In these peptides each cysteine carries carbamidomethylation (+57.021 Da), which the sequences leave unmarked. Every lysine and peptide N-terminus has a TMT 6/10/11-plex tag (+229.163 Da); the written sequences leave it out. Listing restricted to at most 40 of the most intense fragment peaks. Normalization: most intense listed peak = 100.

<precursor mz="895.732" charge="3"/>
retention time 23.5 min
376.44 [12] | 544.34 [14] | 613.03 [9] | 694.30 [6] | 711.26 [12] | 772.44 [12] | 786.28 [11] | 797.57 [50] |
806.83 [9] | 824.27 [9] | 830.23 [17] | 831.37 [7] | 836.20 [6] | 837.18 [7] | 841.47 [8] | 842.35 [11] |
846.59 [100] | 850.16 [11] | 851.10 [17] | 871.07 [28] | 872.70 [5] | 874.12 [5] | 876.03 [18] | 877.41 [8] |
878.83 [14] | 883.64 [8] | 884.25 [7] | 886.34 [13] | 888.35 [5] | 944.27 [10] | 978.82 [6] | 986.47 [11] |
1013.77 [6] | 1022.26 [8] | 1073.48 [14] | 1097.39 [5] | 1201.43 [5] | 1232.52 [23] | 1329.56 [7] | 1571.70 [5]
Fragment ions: 878.83 is b13^2+, 1073.48 is b7, 544.34 is y3, 711.26 is y4, 376.44 is y1, 986.47 is y7, 842.35 is y5, 786.28 is b11^2+, 850.16 is b12^2+, 806.83 is y12^2+, 841.47 is b12-H2O^2+, 1022.26 is b16-H3PO4^2+, 1329.56 is b9, 978.82 is b15-H2O^2+, 1097.39 is y8-NH3, 888.35 is y7-H3PO4, 1571.70 is b11, 1201.43 is b8
Possible sequences:
  DADYSYEQQNQQGSMS(ph)PAK - 0.99
Chemical formula: C104[13C]8H172N27[15N]2O43PS | Explained intensity: 31% | Source protein: Mineralocorticoid receptor (NR3C2, P08235) | Position in protein: 114-132 | Precursor neutral mass: 2684.174 Da | Stretches of unproven order: D1-E7, N10-Q11, P17-A18

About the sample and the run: Sampled organism(s): Homo sapiens. Recorded for this sample: strain: HEK293T; material: cells; extract: phosphopeptide enrichment (Fe-NTA); fraction: 4. Digestion of the proteins employed trypsin. Spectra were acquired by CID fragmentation; the instrument was Orbitrap Fusion Lumos. Expect fragment mass errors of up to 0.5 m/z.